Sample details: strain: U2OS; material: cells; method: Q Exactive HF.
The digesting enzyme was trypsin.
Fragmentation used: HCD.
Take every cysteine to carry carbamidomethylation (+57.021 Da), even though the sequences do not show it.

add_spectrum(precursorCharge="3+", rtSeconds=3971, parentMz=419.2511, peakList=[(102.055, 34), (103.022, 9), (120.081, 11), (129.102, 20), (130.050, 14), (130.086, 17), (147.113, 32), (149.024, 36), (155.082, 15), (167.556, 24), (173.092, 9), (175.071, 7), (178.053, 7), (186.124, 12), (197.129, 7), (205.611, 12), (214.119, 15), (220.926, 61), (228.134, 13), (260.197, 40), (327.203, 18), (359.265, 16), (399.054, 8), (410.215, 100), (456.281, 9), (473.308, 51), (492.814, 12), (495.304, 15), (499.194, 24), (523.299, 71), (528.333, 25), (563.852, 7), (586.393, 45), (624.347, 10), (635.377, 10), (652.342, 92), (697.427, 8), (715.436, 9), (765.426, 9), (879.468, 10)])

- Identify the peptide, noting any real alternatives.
  EAARLEINVLK [0.99]

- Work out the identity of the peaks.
  410.215	b(4)-H2O
652.342	b(6)-H2O
523.299	b(5)-H2O
473.308	y(4)
586.393	y(5)
260.197	y(2)
102.055	a(1)
147.113	y(1)
528.333	y(9) 2+
129.102	y(1)-H2O
327.203	internal INV
130.086	y(1)-NH3
359.265	y(3)
214.119	internal NV
228.134	internal IN
492.814	y(8) 2+
205.611	b(4)-H2O 2+
186.124	internal NV-CO
879.468	b(8)-H2O
456.281	y(4)-NH3
715.436	y(6)
765.426	b(7)-H2O
173.092	a(2)
697.427	y(6)-H2O
563.852	y(10) 2+

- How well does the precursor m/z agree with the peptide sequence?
  Calculated m/z: 419.2505; error: +1.5 ppm.

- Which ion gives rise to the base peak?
  Ion: b(4)-H2O. m/z: 410.215. Corresponds to the first 4 residues (EAAR), charge 1+ after loss of water.